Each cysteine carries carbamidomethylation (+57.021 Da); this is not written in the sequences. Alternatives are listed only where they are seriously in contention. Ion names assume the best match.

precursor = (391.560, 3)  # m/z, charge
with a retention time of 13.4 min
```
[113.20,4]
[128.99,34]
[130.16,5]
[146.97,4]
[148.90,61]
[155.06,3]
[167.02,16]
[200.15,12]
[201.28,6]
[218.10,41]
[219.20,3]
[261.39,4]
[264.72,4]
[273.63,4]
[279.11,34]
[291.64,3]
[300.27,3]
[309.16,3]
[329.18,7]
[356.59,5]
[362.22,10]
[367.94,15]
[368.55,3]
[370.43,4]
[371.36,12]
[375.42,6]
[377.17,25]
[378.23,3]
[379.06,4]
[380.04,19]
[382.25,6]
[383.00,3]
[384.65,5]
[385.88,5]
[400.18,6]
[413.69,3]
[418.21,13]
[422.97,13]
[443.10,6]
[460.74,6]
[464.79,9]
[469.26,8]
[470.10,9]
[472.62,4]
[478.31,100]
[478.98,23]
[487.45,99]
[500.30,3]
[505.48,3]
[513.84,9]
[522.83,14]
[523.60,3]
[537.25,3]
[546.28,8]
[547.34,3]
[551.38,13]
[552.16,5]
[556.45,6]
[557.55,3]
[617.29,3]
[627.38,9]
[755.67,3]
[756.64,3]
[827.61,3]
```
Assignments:
128.99  y1-H2O
200.15  b2
218.10  y2
273.63  y5^2+
279.11  b5^2+
309.16  y6^2+
367.94  y10^3+
400.18  y4-H2O
418.21  y4
422.97  y8^2+
469.26  b9-H2O^2+
478.31  b9^2+
487.45  y9^2+
513.84  b10^2+
546.28  y5
547.34  y5 M+1
551.38  y10^2+
617.29  y6
627.38  b6
First choice: AKENLAKAEAK [99%]
Formula: C50H89N15O17 | Calculated mass: 1171.6561 Da | Share of listed intensity explained: 56% | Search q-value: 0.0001 | Taxon: Mus musculus | Observed mass: 1171.658 Da | Stretches of unproven order: N4-L5, A8-E9

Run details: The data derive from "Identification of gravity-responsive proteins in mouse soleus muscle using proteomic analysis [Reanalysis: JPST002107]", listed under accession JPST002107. The sample derives from Mus musculus. The sample: strain: C57BL/6J; material: soleus muscle; treatment: hindlimb unloading. Digestion of the proteins employed trypsin. Instrument for these spectra: LTQ Orbitrap Elite. Fragment masses are of low resolution, good to about 0.5 m/z.